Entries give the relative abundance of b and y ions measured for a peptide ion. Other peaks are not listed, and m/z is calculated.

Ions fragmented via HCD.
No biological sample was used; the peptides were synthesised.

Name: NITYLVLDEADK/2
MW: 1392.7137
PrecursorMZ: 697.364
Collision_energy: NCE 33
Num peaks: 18
147.113 8 y(1)
228.134 83 b(2)
262.140 16 y(2)
329.182 32 b(3)
333.177 22 y(3)
451.745 1 y(8)²⁺
462.219 35 y(4)
492.245 7 b(4)
533.277 1 y(9)²⁺
577.246 44 y(5)
605.329 6 b(5)
690.330 63 y(6)
704.398 2 b(6)
789.399 63 y(7)
902.483 56 y(8)
1065.546 44 y(9)
1166.594 100 y(10)
1279.678 1 y(11)

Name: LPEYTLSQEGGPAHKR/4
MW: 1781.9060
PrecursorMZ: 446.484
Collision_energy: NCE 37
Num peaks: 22
175.119 79 y(1)
211.144 19 b(2)
220.640 19 y(3)²⁺
256.159 4 y(4)²⁺
303.214 60 y(2)
304.685 77 y(5)²⁺
333.196 58 y(6)²⁺
340.187 28 b(3)
361.706 100 y(7)²⁺
426.228 29 y(8)²⁺
440.273 91 y(3)
503.250 19 b(4)
511.310 58 y(4)
533.773 18 y(10)²⁺
604.298 45 b(5)
608.363 48 y(5)
665.384 23 y(6)
717.382 9 b(6)
722.406 63 y(7)
804.414 2 b(7)
851.448 32 y(8)
1066.539 3 y(10)

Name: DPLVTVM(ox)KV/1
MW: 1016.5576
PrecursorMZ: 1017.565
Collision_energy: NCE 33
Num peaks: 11
213.087 23 b(2)
246.181 25 y(2)
326.171 100 b(3)
393.217 32 y(3)
425.239 41 b(4)
492.285 12 y(4)
526.287 48 b(5)
593.333 42 y(5)
625.356 16 b(6)
692.401 13 y(6)
902.538 11 y(8)

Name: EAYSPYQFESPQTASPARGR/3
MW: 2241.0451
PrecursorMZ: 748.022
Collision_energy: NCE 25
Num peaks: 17
175.119 1 y(1)
201.087 17 b(2)
278.669 1 y(5)²⁺
322.185 2 y(6)²⁺
364.150 8 b(3)
408.228 1 y(8)²⁺
451.182 5 b(4)
520.783 6 y(10)²⁺
564.299 11 y(11)²⁺
628.821 12 y(12)²⁺
702.355 33 y(13)²⁺
766.384 26 y(14)²⁺
847.916 13 y(15)²⁺
896.442 100 y(16)²⁺
939.958 31 y(17)²⁺
986.425 36 b(8)
1021.490 13 y(18)²⁺

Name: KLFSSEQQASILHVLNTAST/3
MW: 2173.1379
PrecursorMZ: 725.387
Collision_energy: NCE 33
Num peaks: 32
120.066 71 y(1)
207.098 100 y(2)
242.186 13 b(2)
278.135 2 y(3)
346.684 2 b(6)²⁺
379.182 1 y(4)
389.255 14 b(3)
410.714 10 b(7)²⁺
474.743 11 b(8)²⁺
476.287 5 b(4)
493.225 2 y(5)
510.261 8 b(9)²⁺
553.777 5 b(10)²⁺
563.319 4 b(5)
606.309 1 y(6)
610.320 2 b(11)²⁺
666.862 2 b(12)²⁺
692.361 14 b(6)
705.378 3 y(7)
735.391 44 b(13)²⁺
784.925 40 b(14)²⁺
806.420 2 y(15)²⁺
820.420 14 b(7)
841.467 25 b(15)²⁺
898.489 32 b(16)²⁺
948.479 8 b(8)
949.013 19 b(17)²⁺
984.531 15 b(18)²⁺
1028.047 3 b(19)²⁺
1106.548 3 b(10)
1219.632 5 b(11)
1332.716 4 b(12)

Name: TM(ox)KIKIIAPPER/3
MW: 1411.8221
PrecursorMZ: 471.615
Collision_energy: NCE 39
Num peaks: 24
175.119 35 y(1)
201.111 2 y(3)²⁺
249.090 14 b(2)
249.637 34 y(4)²⁺
285.156 1 y(5)²⁺
304.162 4 y(2)
309.686 2 b(5)²⁺
366.228 4 b(6)²⁺
377.185 10 b(3)
401.214 57 y(3)
422.770 1 b(7)²⁺
458.288 1 b(8)²⁺
462.287 3 y(8)²⁺
490.269 13 b(4)
498.267 100 y(4)
569.304 60 y(5)
582.877 1 y(10)²⁺
618.364 3 b(5)
656.394 1 y(11)²⁺
682.388 27 y(6)
731.448 4 b(6)
795.472 7 y(7)
923.567 3 y(8)
1036.651 1 y(9)

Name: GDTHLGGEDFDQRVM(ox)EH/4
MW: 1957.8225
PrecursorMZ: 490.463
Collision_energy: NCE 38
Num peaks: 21
156.077 100 y(1)
173.056 10 b(2)
285.119 9 y(2)
344.166 2 y(5)²⁺
408.195 29 y(6)²⁺
411.162 13 b(4)
432.155 5 y(3)
465.709 16 y(7)²⁺
524.246 9 b(5)
531.223 2 y(4)
539.243 10 y(8)²⁺
581.268 7 b(6)
596.756 6 y(9)²⁺
638.289 9 b(7)
687.324 3 y(5)
718.299 5 y(12)²⁺
767.332 3 b(8)
774.841 2 y(13)²⁺
815.383 3 y(6)
882.359 4 b(9)
930.410 2 y(7)

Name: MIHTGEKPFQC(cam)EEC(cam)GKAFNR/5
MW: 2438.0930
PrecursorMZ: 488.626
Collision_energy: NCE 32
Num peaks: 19
175.119 31 y(1)
245.132 12 b(2)
289.162 11 y(2)
318.185 11 y(5)²⁺
346.696 11 y(6)²⁺
426.711 49 y(7)²⁺
436.230 49 y(3)
483.238 16 b(4)
491.232 33 y(8)²⁺
507.267 100 y(4)
548.242 13 y(13)³⁺
555.753 14 y(9)²⁺
635.769 40 y(10)²⁺
652.961 17 y(16)³⁺
686.644 31 y(17)³⁺
692.384 35 y(6)
821.859 33 y(13)²⁺
852.414 13 y(7)
981.457 16 y(8)